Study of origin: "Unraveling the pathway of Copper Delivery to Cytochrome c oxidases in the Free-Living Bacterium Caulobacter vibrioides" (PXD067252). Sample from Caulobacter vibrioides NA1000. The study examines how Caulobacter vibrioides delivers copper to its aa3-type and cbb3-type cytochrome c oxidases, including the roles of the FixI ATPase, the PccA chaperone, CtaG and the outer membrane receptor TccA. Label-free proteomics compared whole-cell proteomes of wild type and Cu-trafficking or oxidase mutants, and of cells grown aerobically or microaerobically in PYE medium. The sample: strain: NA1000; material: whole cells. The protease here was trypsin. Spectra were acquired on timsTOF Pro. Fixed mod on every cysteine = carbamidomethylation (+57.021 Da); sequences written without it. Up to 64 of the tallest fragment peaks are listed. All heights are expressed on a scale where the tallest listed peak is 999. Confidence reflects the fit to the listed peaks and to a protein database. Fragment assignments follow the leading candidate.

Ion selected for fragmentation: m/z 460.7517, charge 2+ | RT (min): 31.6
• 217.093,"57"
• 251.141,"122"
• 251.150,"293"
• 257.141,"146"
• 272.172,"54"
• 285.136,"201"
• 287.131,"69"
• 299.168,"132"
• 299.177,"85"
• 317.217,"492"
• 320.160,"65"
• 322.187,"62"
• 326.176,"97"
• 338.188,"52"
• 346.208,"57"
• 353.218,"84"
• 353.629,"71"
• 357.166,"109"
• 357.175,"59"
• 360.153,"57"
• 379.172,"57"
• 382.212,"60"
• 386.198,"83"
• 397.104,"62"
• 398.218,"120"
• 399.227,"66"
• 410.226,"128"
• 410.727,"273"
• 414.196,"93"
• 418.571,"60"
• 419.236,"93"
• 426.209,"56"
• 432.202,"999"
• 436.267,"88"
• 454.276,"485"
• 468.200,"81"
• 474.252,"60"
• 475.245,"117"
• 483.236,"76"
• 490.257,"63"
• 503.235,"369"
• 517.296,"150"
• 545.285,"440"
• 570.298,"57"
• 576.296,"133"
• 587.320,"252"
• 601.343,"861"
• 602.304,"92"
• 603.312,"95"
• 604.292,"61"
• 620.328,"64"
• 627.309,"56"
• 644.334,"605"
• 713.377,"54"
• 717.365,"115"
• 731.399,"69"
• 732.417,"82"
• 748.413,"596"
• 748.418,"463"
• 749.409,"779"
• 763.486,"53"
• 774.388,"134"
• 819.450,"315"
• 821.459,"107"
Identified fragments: {"y3 +LGK": 317.217, "y4 +H": 454.276, "y5 +F": 601.343, "y6 +F": 748.413, "y7 +A": 819.450, "y7²⁺": 410.226, "b3 +TAF": 320.160, "b5 +FH": 604.292, "b6 +L": 717.365, "b7 +G": 774.388, "y4-H2O": 436.267, "int FHL": 398.218, "int FFH": 432.202, "int AFFH": 503.235, "int FFHL": 545.285}
Candidate sequences: {"TAFFHLGK": 0.99}
Share of listed intensity explained: 46%; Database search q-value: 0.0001; Protein: Phosphate import ATP-binding protein PstB (pstB, B8GYG4); Location: 239-246; Order not fixed by the main ion series: none